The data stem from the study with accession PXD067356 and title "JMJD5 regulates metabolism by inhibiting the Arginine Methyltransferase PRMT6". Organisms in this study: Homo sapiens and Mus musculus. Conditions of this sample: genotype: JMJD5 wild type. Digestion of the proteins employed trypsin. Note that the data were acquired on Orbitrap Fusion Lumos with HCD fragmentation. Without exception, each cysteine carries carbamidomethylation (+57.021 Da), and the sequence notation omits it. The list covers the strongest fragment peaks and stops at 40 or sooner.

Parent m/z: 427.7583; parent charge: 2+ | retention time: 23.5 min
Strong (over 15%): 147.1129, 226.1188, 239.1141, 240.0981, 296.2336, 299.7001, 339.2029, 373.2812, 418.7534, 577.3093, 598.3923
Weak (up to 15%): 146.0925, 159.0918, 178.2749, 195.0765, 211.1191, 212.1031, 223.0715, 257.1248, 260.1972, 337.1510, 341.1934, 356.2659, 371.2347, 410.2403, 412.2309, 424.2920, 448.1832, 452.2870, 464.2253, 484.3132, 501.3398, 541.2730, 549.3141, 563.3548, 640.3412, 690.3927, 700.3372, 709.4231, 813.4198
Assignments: y1+ 147.11 | QP internal 226.12 | b2-H2O+ 239.11 | b2-NH3+ 240.10 | b2+ 257.12 | y2+ 260.20 | y5++ 299.70 | b3-NH3+ 337.15 | PQL internal 339.20 | y3+ 373.28 | p-H2O++ 418.75 | PQLL internal 452.29 | b4-H2O+ 464.23 | y4-NH3+ 484.31 | y4+ 501.34 | b5-H2O+ 577.31 | y5+ 598.39 | b6-H2O+ 690.39 | y6-NH3+ 709.42
Match: QQPQLLK
Posterior probability: 99%
PTMs: none; Chemical formula: C38H67N11O11; Precursor error: -0.1 ppm; Explained intensity: 75%; Cleavages seen: 5 of 6; From protein: Tyrosine-protein phosphatase non-receptor type 13 (PTPN13, Q12923); Protein positions: 2479-2485; Organism: Homo sapiens; Precursor neutral mass: 853.502 Da; Order not fixed by the main ion series: none
Probable second peptide in the scan: IVRASNGDAWVEAHGK (4+), giving y3+ 341.19 | y4+ 412.23 | y5+ 541.27 | y6+ 640.34 | b8+ 813.42